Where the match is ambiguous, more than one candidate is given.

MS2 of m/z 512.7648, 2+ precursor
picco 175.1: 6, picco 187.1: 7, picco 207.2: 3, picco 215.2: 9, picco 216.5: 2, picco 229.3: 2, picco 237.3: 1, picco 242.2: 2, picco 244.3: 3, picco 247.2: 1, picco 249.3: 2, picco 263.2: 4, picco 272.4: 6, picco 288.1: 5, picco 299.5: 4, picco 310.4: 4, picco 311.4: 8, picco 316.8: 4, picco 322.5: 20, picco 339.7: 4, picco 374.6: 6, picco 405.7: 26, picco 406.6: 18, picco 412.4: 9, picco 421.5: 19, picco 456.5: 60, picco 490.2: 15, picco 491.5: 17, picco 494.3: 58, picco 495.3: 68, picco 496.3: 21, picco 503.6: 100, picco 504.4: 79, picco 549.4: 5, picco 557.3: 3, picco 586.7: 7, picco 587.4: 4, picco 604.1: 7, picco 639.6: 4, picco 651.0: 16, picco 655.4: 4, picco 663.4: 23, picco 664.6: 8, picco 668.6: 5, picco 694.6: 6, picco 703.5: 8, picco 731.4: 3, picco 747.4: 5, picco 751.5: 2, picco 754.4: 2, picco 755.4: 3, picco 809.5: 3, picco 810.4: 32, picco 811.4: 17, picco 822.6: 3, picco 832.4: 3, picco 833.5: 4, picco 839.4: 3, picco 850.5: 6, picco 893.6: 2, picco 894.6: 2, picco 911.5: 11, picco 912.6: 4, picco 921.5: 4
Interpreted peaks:
y1 +R	175.1
y2 +F	322.5
y3 +V	421.5
y4 +Q	549.4
y5 +N	663.4
y6 +M(+15.99)	810.4
y6²⁺	405.7
y7 +T	911.5
y7²⁺	456.5
b2 +IT	215.2
b6	703.5
b7 +F	850.5
y7-H2O	893.6
b5-NH3	587.4
b7-H2O	832.4
b7-NH3	833.5
a2	187.1
prec-H2O²⁺	503.6
y6 iso1	811.4
y7 iso1	912.6
Ranked matches: {"ITM(+15.99)NQVFR": "almost certain, 99%"}
PTMs: oxidation on M3; Error: -2.1 ppm; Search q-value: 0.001; Protein: C4-dicarboxylase binding protein (dctP, P73589); Position in protein: 225-232; Measured neutral mass: 1023.515 Da

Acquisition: Sample from Synechocystis sp. PCC 6803. The enzyme used for digestion was trypsin. Measurements were performed with LTQ Orbitrap Velos as the instrument. Low-resolution MS/MS; allow 0.5 m/z on fragment masses.